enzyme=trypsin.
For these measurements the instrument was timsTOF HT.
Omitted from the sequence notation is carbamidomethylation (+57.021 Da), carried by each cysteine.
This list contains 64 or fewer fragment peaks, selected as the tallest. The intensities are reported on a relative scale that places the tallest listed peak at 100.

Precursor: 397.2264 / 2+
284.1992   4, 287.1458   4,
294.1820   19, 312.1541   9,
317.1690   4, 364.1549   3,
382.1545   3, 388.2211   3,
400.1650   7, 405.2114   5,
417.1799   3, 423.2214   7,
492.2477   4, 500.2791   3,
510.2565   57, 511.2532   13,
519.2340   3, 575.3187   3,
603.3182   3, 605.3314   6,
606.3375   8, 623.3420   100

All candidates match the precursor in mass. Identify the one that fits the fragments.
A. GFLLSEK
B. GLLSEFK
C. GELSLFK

Candidate B.

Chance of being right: 98%
Ions assigned:
ion	m/z
y2	294.18
y3	423.22
y4	510.26
y5	623.34
b3	284.20
b5	500.28
y3-18	405.21
y4-18	492.25
y5-18	605.33
precursor-18^2+	388.22